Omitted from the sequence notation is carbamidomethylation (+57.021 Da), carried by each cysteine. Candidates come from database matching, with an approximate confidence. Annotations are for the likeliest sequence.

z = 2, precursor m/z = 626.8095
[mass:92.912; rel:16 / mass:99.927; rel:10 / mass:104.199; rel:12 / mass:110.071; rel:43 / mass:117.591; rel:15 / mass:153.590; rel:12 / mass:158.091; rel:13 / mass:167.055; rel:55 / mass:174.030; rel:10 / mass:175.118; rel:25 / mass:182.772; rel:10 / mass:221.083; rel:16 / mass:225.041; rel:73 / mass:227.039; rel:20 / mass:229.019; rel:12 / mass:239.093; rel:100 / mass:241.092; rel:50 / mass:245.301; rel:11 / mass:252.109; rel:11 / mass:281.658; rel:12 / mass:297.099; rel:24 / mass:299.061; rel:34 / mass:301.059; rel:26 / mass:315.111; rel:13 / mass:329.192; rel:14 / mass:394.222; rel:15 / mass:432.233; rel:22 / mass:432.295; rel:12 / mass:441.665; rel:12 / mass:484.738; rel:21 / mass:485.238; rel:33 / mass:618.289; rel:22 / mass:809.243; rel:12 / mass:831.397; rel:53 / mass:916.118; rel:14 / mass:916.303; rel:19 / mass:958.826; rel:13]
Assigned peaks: 175.118: y1, 432.233: y3, 618.289: y5, 831.397: y8, 484.738: y9^2, 158.091: y1-17, 252.109: internal HGG, 110.071: H immonium
Candidates:
* LGNHGGVADAWR, 90%
Monoisotopic mass: 1251.6109 Da
Share of listed intensity explained: 24%
Residues whose order the peaks leave open: L1-N3, G5-V7, A8-D9, A10-W11

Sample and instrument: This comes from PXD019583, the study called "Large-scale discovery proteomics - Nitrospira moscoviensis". The sample is from Nitrospira moscoviensis. Enzyme: trypsin. Instrument for these spectra: Q Exactive.